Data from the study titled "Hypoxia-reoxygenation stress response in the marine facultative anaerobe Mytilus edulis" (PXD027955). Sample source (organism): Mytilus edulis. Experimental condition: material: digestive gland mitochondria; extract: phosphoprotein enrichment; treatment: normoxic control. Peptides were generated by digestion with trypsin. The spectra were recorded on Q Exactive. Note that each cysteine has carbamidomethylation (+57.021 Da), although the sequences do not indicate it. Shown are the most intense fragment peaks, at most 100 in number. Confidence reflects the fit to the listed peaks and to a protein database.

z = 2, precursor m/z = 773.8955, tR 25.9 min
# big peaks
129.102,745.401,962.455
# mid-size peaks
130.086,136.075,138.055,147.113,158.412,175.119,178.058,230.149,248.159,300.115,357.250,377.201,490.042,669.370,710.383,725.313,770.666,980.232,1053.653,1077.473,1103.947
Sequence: KTNQIGCPTAVETK
Match probability: 0.90
Not ruled out: none
Modifications: only the fixed ones | Formula: C64H111N19O23S | Calculated mass: 1545.7821 Da | Taxon: Mytilus edulis | Measured neutral mass: 1545.776 Da
Assignments:
147.113,y1
248.159,y2
377.201,y3
745.401,y7
962.455,y9
230.149,b2
129.102,y1-H2O
130.086,y1-NH3